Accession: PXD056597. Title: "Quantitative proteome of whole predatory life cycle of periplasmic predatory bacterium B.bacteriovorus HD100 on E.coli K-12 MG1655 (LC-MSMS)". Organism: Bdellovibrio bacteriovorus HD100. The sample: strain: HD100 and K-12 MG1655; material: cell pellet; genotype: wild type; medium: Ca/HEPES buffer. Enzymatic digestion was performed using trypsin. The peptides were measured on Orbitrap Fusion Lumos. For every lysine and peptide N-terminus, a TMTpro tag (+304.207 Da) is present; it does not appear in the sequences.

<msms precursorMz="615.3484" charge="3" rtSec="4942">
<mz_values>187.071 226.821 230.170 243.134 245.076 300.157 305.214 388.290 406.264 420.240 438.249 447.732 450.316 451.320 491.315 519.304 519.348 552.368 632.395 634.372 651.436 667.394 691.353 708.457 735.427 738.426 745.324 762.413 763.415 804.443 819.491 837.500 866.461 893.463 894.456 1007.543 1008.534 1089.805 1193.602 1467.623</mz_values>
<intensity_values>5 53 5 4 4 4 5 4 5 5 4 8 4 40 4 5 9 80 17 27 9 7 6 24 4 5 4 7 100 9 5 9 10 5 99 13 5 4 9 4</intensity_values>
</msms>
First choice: TIDEMIEGVTK
Estimated probability: 0.99
Lower-ranked matches: none in contention
PTMs: only the fixed ones | Precursor mass error: -1.3 ppm | Share of listed intensity explained: 73% | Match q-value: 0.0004 | Measured neutral mass: 1843.023 Da
Matched peaks: 187.07 (int EG) | 243.13 (int IE) | 245.08 (int DE) | 300.16 (int IEG) | 305.21 (intact tag) | 406.26 (b1) | 451.32 (y1) | 519.35 (b2) | 552.37 (y2) | 634.37 (b3) | 651.44 (y3) | 708.46 (y4) | 763.42 (b4) | 819.49 (y5-H2O) | 837.50 (y5) | 866.46 (a5) | 894.46 (b5) | 1007.54 (b6) | 1193.60 (b8)